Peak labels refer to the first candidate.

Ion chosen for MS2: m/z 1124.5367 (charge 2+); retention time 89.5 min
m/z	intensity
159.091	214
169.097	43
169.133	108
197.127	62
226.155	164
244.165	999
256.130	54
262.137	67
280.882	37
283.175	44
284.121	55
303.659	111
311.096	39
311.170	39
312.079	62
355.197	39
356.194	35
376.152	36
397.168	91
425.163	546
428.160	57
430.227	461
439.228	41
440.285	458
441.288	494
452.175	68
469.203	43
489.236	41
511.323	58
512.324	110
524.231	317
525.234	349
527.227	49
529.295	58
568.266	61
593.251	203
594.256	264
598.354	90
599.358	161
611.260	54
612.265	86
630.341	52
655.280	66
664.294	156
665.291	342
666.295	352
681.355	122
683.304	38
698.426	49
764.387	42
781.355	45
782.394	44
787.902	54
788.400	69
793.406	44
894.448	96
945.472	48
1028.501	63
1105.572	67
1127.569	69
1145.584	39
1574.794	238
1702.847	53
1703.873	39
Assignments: 262.137 y2 +DK, 430.227 y4 +PA, 529.295 y5 +V, 630.341 y6 +T, 793.406 y7 +Y, 894.448 y8 +T, 1574.794 y15, 787.902 y15++, 1702.847 y17 +GA, 527.227 b5-H2O, 655.280 b7-H2O, 159.091 immonium W, 788.400 y15++ isotope
Best hit: GDWSVGAPGGVQEITYTVPADK via the M+1 peak
Match confidence: 0.90
Competing matches: n/a
PTMs: none
Cleavages seen: 8 of 21
Species: Homo sapiens
Neutral mass: 2247.059 Da (M+1 peak)
Stretches of unproven order: G1-V5, G6-A7, P8-I14, P19-A20, D21-K22

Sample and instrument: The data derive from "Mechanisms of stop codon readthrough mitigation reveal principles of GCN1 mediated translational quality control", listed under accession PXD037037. The study covers Caenorhabditis elegans and Homo sapiens. Digestion enzyme: trypsin. Spectra were recorded on Q Exactive HF using HCD fragmentation.